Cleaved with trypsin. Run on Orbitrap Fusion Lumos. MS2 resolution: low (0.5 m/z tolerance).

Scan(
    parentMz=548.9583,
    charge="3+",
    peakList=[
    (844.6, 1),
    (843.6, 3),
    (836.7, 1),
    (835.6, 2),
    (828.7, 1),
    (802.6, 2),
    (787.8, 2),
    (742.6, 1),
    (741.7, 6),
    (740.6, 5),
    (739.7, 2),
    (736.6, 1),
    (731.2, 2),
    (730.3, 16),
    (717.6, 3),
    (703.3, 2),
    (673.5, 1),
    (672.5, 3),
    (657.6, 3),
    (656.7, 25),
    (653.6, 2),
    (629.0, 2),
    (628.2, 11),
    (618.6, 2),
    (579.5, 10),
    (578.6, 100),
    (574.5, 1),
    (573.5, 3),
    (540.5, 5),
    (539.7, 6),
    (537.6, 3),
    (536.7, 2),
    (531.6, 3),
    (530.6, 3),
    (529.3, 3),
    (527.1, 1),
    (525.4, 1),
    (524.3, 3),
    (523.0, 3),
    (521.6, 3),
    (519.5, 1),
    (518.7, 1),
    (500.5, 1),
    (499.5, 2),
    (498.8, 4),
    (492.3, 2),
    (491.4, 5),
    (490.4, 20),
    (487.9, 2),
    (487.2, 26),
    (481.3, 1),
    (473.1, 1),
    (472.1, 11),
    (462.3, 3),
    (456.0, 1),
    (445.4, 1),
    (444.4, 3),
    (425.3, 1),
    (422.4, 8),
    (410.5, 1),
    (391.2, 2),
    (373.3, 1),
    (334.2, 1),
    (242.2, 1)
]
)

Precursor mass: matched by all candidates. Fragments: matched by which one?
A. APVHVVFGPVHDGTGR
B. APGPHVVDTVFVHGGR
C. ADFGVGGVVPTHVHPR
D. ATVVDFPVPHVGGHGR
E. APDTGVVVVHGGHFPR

C
Compare the matched b and y ions: 5 for A, 4 for B, 16 for C, 4 for D and 3 for E.

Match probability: 99%
Annotation: 843.6 y7 | 578.6 y11^2 | 628.2 y12^2 | 656.7 y13^2 | 730.3 y14^2 | 487.2 y14^3 | 703.3 b8 | 529.3 b6-18 | 472.1 y8^2 or b5-18 | 490.4 b5 or y4-18 | 844.6 y7+i